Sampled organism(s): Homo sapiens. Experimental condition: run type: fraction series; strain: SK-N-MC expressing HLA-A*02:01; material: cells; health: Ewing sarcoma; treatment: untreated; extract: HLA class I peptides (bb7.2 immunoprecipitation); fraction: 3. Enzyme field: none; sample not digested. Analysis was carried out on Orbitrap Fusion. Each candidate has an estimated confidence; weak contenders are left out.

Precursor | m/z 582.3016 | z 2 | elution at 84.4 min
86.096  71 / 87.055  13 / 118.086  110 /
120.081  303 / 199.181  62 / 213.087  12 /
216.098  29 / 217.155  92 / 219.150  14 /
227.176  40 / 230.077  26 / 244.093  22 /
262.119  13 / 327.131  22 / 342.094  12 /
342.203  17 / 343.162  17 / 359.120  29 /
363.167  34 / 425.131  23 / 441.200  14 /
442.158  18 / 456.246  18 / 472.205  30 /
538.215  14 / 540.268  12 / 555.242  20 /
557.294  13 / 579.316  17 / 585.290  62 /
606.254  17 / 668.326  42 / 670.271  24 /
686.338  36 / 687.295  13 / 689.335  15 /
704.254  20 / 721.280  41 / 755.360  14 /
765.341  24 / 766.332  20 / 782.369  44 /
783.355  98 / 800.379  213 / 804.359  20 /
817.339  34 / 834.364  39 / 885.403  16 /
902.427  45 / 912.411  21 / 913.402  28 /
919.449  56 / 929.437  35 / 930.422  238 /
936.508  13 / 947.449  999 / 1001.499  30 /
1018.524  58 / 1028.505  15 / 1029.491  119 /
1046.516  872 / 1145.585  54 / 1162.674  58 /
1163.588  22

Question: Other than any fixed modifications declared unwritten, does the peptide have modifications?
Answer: The answer is no.

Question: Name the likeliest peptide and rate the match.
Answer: ILDNETNFVV 0.99

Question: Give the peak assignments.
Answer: 947.449 [b8] | 1046.516 [b9] | 120.081 [immonium F] | 930.422 [b8-NH3] | 800.379 [b7] | 1029.491 [b9-NH3] | 118.086 [y1] | 783.355 [b7-NH3] | 217.155 [y2] | 86.096 [immonium L/I] | 585.290 [b5] | 199.181 [a2] | 1018.524 [a9] | 919.449 [a8] | 782.369 [b7-H2O] | 668.326 [b6-H2O] | 227.176 [b2] | 686.338 [b6] | 929.437 [b8-H2O] | 363.167 [TNF internal] | 472.205 [LDNE internal] | 216.098 [TN internal] | 359.120 [DNE internal] | 230.077 [DN internal] | 244.093 [NE internal] | 456.246 [b4] | 579.316 [y5] | 343.162 [LDN internal] | 342.203 [b3] | 1028.505 [b9-H2O] | 557.294 [a5] | 262.119 [NF internal] | 87.055 [immonium N]

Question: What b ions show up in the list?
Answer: b2, b3, b4, b5, b6, b7, b8 and b9.

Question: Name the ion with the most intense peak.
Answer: Ion: b8. m/z: 947.449. Corresponds to the first 8 residues (ILDNETNF), charge 1+.

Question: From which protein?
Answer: Putative lipid scramblase CLPTM1 (CLPTM1, O96005), residues 410 to 419.